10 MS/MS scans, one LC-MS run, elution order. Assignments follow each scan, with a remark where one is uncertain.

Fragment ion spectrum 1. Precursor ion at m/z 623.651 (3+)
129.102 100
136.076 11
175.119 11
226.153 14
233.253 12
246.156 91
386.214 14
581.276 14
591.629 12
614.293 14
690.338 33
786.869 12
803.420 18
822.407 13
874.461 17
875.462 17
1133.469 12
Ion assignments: 175.119 = y(1)+; 246.156 = y(2)+; 690.338 = y(6)+; 803.420 = y(7)+; 874.461 = y(8)+; 786.869 = y(14)++; 822.407 = y(15)++; 226.153 = b(2)+; 875.462 = y(8)+ isotope
Peptide: PKADEPNDKAIESLDAR (confidence 0.90)
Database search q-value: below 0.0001; Order taken from the database: P1-K2, D4-K9, E12-D15

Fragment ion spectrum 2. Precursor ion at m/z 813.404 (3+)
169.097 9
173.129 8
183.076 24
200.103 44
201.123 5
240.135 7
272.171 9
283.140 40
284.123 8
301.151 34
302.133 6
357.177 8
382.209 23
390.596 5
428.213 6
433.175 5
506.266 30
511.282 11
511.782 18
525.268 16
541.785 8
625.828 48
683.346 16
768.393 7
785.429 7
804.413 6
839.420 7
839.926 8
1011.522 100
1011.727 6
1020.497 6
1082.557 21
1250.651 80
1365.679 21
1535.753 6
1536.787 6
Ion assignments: 272.171 = y(2)+; 785.429 = y(7)+; 1011.522 = y(9)+; 506.266 = y(9)++; 1082.557 = y(10)+; 541.785 = y(10)++; 1250.651 = y(12)+; 625.828 = y(12)++; 1365.679 = y(13)+; 683.346 = y(13)++; 768.393 = y(15)++; 839.420 = y(17)++; 200.103 = b(2)+; 301.151 = b(3)+; 183.076 = b(2)-NH3+; 283.140 = b(3)-H2O+; 284.123 = b(3)-NH3+; 382.209 = b(4)-H2O+; 169.097 = internal-PA; 173.129 = internal-TV-CO; 201.123 = internal-TV; 240.135 = internal-PAA; 302.133 = internal-TEA; 357.177 = internal-AGLD; 433.175 = internal-MTEA; 839.926 = y(17)++ isotope
Peptide: AQTVMTEAAGLDPAAPEDAAQKPR (confidence 0.90)
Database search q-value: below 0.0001; Order taken from the database: A1-Q2, V4-E7, G10-L11, P13-A14, P16-E17, D18-K22, P23-R24

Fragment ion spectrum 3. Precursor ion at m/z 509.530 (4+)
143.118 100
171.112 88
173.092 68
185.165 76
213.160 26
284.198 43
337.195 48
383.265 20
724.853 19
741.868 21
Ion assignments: 741.868 = y(13)++; 171.112 = b(2)+; 284.198 = b(3)+; 383.265 = b(4)+; 143.118 = a(2)+; 173.092 = internal-AT; 185.165 = internal-VL-CO; 213.160 = internal-VL
Peptide: AVLVVADNDNALLRDATHK (confidence 0.60); or none of these (confidence 0.40)

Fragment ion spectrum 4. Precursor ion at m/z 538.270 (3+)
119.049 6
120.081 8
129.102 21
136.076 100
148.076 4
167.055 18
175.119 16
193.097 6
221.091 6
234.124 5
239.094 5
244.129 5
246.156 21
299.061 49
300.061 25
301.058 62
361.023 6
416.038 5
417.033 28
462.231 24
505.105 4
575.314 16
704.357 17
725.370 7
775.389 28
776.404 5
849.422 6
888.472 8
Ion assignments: 175.119 = y(1)+; 246.156 = y(2)+; 462.231 = y(4)+; 575.314 = y(5)+; 704.357 = y(6)+; 775.389 = y(7)+; 888.472 = y(8)+; 725.370 = y(13)++; 221.091 = b(2)+; 193.097 = a(2)+; 244.129 = internal-DK; 120.081 = imm(F); 136.076 = imm(Y)
Peptide: YGNFDKLAELSEAR (confidence 0.99)
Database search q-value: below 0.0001; Order taken from the database: N3-K6, S11-E12

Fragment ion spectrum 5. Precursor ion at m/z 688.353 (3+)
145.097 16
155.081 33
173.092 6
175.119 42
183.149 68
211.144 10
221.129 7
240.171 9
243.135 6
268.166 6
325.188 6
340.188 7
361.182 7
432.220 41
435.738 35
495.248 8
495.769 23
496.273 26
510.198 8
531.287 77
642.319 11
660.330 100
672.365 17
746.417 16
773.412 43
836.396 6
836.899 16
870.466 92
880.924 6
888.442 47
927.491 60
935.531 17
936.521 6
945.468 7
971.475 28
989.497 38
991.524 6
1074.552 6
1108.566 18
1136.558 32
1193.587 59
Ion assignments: 175.119 = y(1)+; 361.182 = y(3)+; 432.220 = y(4)+; 531.287 = y(5)+; 660.330 = y(6)+; 870.466 = y(8)+; 435.738 = y(8)++; 927.491 = y(9)+; 1074.552 = y(10)+; 173.092 = b(2)+; 672.365 = b(6)+; 773.412 = b(7)+; 888.442 = b(8)+; 989.497 = b(9)+; 495.248 = b(9)++; 1136.558 = b(10)+; 1193.587 = b(11)+; 642.319 = y(6)-H2O+; 155.081 = b(2)-H2O+; 971.475 = b(9)-H2O+; 145.097 = a(2)+; 1108.566 = a(10)+; 183.149 = internal-PI-CO; 211.144 = internal-PI; 243.135 = internal-IE; 268.166 = internal-GPI; 340.188 = internal-PIE
Peptide: TATRIETDTFGPIEVAADR (confidence 0.99)
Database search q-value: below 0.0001; Order taken from the database: T1-A2, T3-E6, P12-I13, A17-D18

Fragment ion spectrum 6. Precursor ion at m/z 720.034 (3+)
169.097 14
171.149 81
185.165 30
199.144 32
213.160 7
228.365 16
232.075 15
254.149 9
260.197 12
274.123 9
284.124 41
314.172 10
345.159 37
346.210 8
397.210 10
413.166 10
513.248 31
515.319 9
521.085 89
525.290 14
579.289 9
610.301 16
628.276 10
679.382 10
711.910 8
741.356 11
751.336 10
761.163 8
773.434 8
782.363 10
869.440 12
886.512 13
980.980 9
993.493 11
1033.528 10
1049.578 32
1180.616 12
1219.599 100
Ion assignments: 679.382 = y(6)+; 993.493 = y(9)+; 1219.599 = y(11)+; 610.301 = y(11)++; 782.363 = y(14)++; 199.144 = b(2)+; 314.172 = b(3)+; 171.149 = a(2)+; 284.124 = internal-DPA; 345.159 = internal-AIC[Carbamidomethyl]; 397.210 = internal-DPAI; 413.166 = internal-PEDA; 513.248 = internal-PAIC[Carbamidomethyl]A
Peptide: VVDPAIC[Carbamidomethyl]ALPEDAQADFAKK (confidence 0.90)
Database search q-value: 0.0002; Order taken from the database: P4-I6, C7-L9, P10-E11, D12-Q14, A15-K20

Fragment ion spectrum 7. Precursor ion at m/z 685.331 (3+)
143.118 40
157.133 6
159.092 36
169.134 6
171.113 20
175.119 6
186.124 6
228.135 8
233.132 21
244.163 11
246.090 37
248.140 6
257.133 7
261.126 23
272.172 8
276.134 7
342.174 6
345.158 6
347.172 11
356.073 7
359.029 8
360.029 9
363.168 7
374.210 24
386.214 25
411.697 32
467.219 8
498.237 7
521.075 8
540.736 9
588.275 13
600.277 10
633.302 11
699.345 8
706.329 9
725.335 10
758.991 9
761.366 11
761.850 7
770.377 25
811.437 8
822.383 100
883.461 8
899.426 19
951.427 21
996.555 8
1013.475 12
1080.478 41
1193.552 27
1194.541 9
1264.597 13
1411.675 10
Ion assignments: 175.119 = y(1)+; 272.172 = y(2)+; 386.214 = y(3)+; 588.275 = y(5)+; 725.335 = y(6)+; 363.168 = y(6)++; 822.383 = y(7)+; 411.697 = y(7)++; 951.427 = y(8)+; 1080.478 = y(9)+; 540.736 = y(9)++; 1193.552 = y(10)+; 1264.597 = y(11)+; 1411.675 = y(12)+; 706.329 = y(12)++; 770.377 = y(13)++; 171.113 = b(2)+; 467.219 = y(8)-H2O++; 761.366 = y(13)-H2O++; 761.850 = y(13)-NH3++; 498.237 = b(5)-NH3+; 143.118 = a(2)+; 228.135 = internal-VQ; 246.090 = internal-MN; 248.140 = internal-QF-CO; 276.134 = internal-QF; 345.158 = internal-MNV; 347.172 = internal-QFA
Peptide: GLMNVQFAIEEPHSDNPR (confidence 0.99)
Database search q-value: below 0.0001; Order taken from the database: G1-L2, M3-V5, S14-D15

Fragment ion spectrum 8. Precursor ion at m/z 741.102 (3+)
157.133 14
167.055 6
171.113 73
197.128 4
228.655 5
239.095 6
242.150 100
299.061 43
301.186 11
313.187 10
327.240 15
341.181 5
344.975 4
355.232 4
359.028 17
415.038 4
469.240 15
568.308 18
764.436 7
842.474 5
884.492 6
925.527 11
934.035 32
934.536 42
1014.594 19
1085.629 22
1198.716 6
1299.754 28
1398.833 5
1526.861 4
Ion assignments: 301.186 = y(3)+; 1014.594 = y(10)+; 1085.629 = y(11)+; 1198.716 = y(12)+; 1299.754 = y(13)+; 1398.833 = y(14)+; 934.035 = y(19)++; 171.113 = b(2)+; 242.150 = b(3)+; 355.232 = b(4)+; 925.527 = y(19)-NH3++; 327.240 = a(4)+; 341.181 = internal-PSGV; 469.240 = internal-PSGVQ; 568.308 = internal-PSGVQV; 934.536 = y(19)++ isotope
Peptide: AVAIPSGVQVTLAGQTVTVKGPK (confidence 0.90)
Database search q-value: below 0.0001; Order taken from the database: A1-V2, P5-Q9, G14-K20, G21-K23

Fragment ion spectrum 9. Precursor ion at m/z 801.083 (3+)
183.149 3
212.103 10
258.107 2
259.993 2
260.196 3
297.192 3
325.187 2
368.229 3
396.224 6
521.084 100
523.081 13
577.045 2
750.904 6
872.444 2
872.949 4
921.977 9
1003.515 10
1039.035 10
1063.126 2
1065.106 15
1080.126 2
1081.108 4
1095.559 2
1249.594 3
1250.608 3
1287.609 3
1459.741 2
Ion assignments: 260.196 = y(2)+; 750.904 = y(14)++; 872.444 = y(16)++; 921.977 = y(17)++; 1003.515 = y(18)++; 1039.035 = y(19)++; 1095.559 = y(20)++; 212.103 = b(3)+; 325.187 = b(4)+; 396.224 = b(5)+; 297.192 = a(4)+; 368.229 = a(5)+; 872.949 = y(16)++ isotope
Peptide: GGPLAYVQDGDVIRVNAETGELK (confidence 0.90)
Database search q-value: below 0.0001; Order taken from the database: G1-P3, Q8-D9, G10-E21, L22-K23

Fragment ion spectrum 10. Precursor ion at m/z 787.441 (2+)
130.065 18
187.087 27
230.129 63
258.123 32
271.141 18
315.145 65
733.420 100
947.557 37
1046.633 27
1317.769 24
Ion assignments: 733.420 = y(7)+; 947.557 = y(9)+; 1046.633 = y(10)+; 258.123 = b(2)+; 315.145 = b(3)+; 230.129 = a(2)+; 271.141 = internal-GAAA
Peptide: AWGAAAVTLPVGGLYK (confidence 0.90)
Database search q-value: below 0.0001; Order taken from the database: A1-W2, T8-L9, P10-K16

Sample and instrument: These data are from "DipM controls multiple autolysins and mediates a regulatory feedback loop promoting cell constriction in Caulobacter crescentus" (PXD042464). Species of origin: Caulobacter vibrioides. Recorded for this sample: strain: NA1000 derivative; material: cells; extract: anti-FLAG co-immunoprecipitation after formaldehyde crosslinking. Peptides were generated by digestion with trypsin. Note that the data were acquired on Q Exactive Plus with HCD fragmentation.